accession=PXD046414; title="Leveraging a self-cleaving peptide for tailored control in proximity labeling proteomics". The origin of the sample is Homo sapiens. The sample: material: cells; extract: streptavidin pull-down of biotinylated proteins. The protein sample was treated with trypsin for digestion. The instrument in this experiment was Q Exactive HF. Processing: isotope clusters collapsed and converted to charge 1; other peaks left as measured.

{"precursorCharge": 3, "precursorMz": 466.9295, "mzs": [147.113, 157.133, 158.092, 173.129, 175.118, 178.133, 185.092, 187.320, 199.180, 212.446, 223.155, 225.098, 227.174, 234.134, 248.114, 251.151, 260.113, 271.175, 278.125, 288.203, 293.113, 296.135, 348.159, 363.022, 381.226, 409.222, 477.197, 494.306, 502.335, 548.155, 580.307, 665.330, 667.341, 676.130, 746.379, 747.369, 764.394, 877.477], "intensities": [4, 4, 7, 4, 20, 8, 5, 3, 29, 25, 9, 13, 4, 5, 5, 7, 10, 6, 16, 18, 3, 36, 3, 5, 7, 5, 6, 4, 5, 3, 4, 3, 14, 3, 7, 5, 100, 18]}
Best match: LIASHLPSYELR (99%)
Chemical formula: C64H103N17O18; Theoretical neutral mass: 1397.7667 Da; Backbone bonds with an ion: 7 of 11; Precursor neutral mass: 1397.767 Da; Peptide ends: one end was not made by the enzyme
Labelled peaks: y_1-NH3 (158.092), y_1 (175.118), internal-PS (185.092), a_2 (199.180), internal-HL-CO (223.155), internal-SH (225.098), b_2 (227.174), internal-HL (251.151), y_2-NH3 (271.175), internal-ASH-H2O (278.125), y_2 (288.203), internal-YE (293.113), internal-ASH (296.135), internal-IASH (409.222), internal-PSYE (477.197), y_4 (580.307), y_5 (667.341), y_6-H2O (746.379), y_6-NH3 (747.369), y_6 (764.394), y_7 (877.477)